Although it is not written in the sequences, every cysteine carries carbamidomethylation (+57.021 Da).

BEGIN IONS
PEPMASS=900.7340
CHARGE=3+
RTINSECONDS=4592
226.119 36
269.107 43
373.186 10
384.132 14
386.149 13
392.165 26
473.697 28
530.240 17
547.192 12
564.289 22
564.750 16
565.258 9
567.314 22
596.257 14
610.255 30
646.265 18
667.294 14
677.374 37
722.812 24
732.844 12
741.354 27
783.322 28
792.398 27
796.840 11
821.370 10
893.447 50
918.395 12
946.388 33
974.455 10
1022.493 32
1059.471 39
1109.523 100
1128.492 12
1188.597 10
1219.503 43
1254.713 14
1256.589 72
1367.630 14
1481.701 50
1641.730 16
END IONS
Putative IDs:
  MHDYVHYICPQFSETDINFQR (prob. 0.99)
Mods: only the fixed ones; Theoretical neutral mass: 2699.1897 Da; Precursor error: -3.5 ppm; Matched intensity: 87%; Measured neutral mass: 2699.180 Da
Ions assigned:
y9: 1109.523
y10: 1256.589
y7: 893.447
y12: 1481.701
b9: 1219.503
b2: 269.107
b8: 1059.471
y5: 677.374
PQ internal: 226.119
b7: 946.388
y8: 1022.493
b9++: 610.255
b7++: 473.697
b6: 783.322
y12++: 741.354
y6: 792.398
b6++: 392.165
b11++: 722.812
y4: 564.289
b5: 646.265
b8++: 530.240
y13: 1641.730
b3: 384.132
y11-NH3: 1367.630
CPQ internal: 386.149
y12-NH3++: 732.844
a7: 918.395
b4: 547.192
PQF internal: 373.186
y13++: 821.370

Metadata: Taxon: Methylocystis hydrogenophila. Recorded for this sample: strain: SC2; material: cells. enzyme=trypsin. The measurements were made on Q Exactive.